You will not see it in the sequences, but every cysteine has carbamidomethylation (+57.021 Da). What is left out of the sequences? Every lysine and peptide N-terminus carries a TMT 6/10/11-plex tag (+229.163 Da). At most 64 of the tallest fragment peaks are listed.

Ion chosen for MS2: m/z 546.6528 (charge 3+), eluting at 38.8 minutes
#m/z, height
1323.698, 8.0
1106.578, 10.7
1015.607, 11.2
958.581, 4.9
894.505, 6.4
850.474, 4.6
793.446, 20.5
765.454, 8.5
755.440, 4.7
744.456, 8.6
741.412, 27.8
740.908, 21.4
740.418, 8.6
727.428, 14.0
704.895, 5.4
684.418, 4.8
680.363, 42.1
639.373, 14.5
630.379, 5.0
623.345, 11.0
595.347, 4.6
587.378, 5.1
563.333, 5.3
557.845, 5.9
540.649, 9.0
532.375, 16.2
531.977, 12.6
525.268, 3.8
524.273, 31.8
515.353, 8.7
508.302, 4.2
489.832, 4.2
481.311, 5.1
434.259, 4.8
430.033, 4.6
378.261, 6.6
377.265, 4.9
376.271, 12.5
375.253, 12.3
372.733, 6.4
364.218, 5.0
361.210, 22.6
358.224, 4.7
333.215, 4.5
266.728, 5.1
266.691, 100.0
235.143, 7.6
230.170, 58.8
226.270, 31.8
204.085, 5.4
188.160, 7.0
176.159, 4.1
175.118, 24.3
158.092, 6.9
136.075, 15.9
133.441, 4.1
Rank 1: MYVGLTPDKR
Certainty: 99%
Next best: -
Monoisotopic mass: 1636.9376 Da | Matched intensity: 67% | Backbone bonds with an ion: 8 of 9 | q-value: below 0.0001 | Protein match: DNA topoisomerase 3-alpha (TOP3A, Q13472) | Organism: Homo sapiens | Order not shown by the fragments: P7-D8
Identified fragments:
| m/z | ion |
|---|---|
| 136.075 | imm. Y |
| 158.092 | y1-NH3 |
| 175.118 | y1 |
| 230.170 | intact tag |
| 266.691 | y2 2+ |
| 333.215 | a1 |
| 361.210 | b1 |
| 364.218 | y4-NH3 2+ |
| 372.733 | y4 2+ |
| 508.302 | y7 2+ |
| 515.353 | y2-NH3 |
| 524.273 | b2 |
| 532.375 | y2 |
| 540.649 | precursor-H2O 3+ |
| 557.845 | y8 2+ |
| 595.347 | a3 |
| 623.345 | b3 |
| 630.379 | y3-NH3 |
| 639.373 | y9 2+ |
| 680.363 | b4 |
| 727.428 | y4-NH3 |
| 744.456 | y4 |
| 765.454 | a5 |
| 793.446 | b5 |
| 894.505 | b6 |
| 958.581 | y6 |
| 1015.607 | y7 |
| 1106.578 | b8 |

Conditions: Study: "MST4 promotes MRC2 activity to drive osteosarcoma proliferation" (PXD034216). Sample species: Homo sapiens. Sample details: strain: SaOS-2; material: osteosarcoma cells; tmt mix: MST4 overexpression and empty vector control, three replicates each. Protease: trypsin. The mass spectrometer used was Orbitrap Fusion, with HCD as the fragmentation method.